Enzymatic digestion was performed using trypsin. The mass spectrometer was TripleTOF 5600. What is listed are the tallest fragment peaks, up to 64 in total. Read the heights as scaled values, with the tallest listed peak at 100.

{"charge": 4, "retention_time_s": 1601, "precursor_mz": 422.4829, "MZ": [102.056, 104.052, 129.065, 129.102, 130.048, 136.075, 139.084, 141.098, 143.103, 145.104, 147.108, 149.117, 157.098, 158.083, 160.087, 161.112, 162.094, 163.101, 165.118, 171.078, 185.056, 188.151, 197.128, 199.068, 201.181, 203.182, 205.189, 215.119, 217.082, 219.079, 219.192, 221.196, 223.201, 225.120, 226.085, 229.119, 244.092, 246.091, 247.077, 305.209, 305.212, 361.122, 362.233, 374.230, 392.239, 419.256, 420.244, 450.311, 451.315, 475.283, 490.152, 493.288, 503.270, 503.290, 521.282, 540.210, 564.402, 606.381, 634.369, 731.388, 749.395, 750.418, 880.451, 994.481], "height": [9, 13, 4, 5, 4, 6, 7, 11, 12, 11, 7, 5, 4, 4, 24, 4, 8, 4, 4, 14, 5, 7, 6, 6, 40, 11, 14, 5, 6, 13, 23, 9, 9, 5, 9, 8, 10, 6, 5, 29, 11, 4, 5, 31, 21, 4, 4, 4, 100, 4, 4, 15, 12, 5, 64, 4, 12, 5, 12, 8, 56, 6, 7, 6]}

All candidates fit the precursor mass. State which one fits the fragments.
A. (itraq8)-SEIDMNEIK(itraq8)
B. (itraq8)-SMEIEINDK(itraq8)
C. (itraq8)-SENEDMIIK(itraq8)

A, i.e. (itraq8)-SEIDMNEIK(itraq8). Number of matched b and y ions: 8 for A, 2 for B and 4 for C.

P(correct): 0.99
Labelled peaks: E immonium at 102.056, M immonium at 104.052, internal ID at 229.119, internal NE at 244.092, internal MN at 246.091, intact tag at 305.212, b1 at 392.239, y1 at 451.315, a2 at 493.288, b2-H2O at 503.270, b2 at 521.282, y2 at 564.402, a3 at 606.381, b3 at 634.369, b4-H2O at 731.388, b4 at 749.395, b5 at 880.451, b6 at 994.481